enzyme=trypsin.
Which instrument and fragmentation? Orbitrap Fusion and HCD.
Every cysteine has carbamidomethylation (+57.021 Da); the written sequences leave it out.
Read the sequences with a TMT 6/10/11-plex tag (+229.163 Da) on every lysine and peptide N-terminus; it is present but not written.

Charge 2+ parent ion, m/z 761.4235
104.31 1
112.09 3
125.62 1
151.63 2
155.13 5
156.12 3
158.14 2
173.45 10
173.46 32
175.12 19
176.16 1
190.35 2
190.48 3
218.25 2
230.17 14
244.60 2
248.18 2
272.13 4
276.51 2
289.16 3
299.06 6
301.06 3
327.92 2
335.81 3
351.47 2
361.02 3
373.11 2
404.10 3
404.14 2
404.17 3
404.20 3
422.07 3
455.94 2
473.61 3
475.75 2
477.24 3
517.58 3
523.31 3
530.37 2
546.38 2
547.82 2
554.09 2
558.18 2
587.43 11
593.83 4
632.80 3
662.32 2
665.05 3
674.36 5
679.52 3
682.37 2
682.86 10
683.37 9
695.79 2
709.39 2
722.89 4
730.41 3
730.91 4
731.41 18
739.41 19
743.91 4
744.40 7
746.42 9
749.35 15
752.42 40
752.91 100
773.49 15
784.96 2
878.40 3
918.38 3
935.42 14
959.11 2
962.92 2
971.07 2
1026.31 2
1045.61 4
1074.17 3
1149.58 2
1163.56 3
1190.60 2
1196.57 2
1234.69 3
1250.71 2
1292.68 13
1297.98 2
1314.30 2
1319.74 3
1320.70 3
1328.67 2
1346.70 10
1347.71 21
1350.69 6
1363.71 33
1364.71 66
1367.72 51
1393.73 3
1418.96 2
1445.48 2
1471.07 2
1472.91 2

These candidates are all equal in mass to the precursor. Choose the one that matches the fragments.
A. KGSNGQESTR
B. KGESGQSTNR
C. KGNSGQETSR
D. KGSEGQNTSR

KGESGQSTNR, option B. b and y ions matched in the spectrum: 6 for A, 12 for B, 6 for C and 10 for D.

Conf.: very high, 99%
Assignments: 112.09 -> R-NH3 immonium; 175.12 -> y1; 230.17 -> intact tag; 272.13 -> y2-NH3; 289.16 -> y2; 477.24 -> y4; 523.31 -> b6++; 587.43 -> b1; 662.32 -> y6; 674.36 -> b9++; 749.35 -> y7; 752.42 -> precursor-H2O++; 752.91 -> precursor-NH3++; 773.49 -> b3; 878.40 -> y8; 918.38 -> y9-NH3; 935.42 -> y9; 1045.61 -> b6